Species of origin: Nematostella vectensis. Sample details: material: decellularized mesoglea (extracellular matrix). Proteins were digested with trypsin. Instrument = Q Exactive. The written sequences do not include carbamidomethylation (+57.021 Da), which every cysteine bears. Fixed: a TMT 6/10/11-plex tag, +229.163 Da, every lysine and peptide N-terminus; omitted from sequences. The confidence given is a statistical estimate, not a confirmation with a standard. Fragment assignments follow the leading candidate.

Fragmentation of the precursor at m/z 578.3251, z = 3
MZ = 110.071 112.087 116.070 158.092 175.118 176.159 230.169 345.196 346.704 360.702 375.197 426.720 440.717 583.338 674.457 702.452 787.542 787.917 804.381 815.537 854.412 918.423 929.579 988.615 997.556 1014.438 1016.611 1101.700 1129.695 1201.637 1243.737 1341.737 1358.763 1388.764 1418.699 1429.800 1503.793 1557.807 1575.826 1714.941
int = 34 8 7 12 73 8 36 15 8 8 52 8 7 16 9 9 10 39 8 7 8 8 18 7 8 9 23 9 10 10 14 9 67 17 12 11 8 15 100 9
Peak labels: immonium R-NH3 at 112.09, y1-NH3 at 158.09, y1 at 175.12, tag ion at 230.17, b1 at 345.20, y3 at 375.20, a2 at 674.46, b2 at 702.45, a3 at 787.54, y7 at 804.38, b3 at 815.54, y8 at 918.42, b4 at 929.58, a5 at 988.62, b5 at 1016.61, a6 at 1101.70, b6 at 1129.70, b7 at 1243.74, b8-NH3 at 1341.74, b8 at 1358.76, y10 at 1388.76, b9 at 1429.80
Top candidate: DKLNSLNDAER
Confidence: high
Alternative assignments: none
Calculated monoisotopic mass: 1731.9521 Da | Precursor mass error: +0.8 ppm | Cleavages seen: 10 of 10 | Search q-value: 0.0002 | Taxon: Nematostella vectensis | Stretches of unproven order: none